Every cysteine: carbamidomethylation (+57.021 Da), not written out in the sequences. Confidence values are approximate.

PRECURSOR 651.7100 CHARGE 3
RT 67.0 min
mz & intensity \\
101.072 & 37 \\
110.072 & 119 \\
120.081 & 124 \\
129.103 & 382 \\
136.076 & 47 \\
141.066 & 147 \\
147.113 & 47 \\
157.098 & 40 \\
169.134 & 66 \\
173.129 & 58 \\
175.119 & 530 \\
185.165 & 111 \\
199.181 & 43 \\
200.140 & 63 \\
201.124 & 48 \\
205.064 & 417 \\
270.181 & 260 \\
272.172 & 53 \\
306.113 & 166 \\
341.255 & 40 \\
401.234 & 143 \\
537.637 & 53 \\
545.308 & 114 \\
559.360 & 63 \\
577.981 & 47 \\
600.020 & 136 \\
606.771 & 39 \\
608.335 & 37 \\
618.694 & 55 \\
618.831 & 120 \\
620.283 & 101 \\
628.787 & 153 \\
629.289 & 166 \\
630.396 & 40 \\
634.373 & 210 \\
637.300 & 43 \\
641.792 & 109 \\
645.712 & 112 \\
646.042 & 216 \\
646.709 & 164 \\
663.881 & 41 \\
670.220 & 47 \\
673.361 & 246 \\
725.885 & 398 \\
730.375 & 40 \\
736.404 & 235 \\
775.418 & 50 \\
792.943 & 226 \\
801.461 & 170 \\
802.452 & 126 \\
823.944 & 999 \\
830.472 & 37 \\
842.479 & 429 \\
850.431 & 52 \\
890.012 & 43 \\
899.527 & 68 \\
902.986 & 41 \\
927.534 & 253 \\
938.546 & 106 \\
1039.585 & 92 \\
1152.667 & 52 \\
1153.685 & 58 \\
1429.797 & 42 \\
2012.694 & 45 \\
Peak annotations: 175.119 = y1 +R; 545.308 = y4 +LQE; 673.361 = y5 +Q; 801.461 = y6 +K; 401.234 = y6++; 736.404 = y13++; 792.943 = y14++ +I; 842.479 = y15++ +V; 927.534 = y17++ +GL; 618.694 = y17+++; 157.098 = b2 +VG; 270.181 = b3 +L; 938.546 = b10; 1039.585 = b11 +T; 1152.667 = b12 +I; 890.012 = b17++; 129.103 = a2; 645.712 = p-H2O+++; 646.042 = p-NH3+++; 101.072 = Q immonium
Candidates, best first:
- VGLVIGRGGETIKQLQER	99%
PTMs: none
Cleavages seen: 11 of 17
Source protein: Far upstream element-binding protein 3 (FUBP3, Q96I24)
Order taken from the database: G6-E10, L15-E17

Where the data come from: Organism of origin: Homo sapiens. enzyme=trypsin. The method of fragmentation was HCD.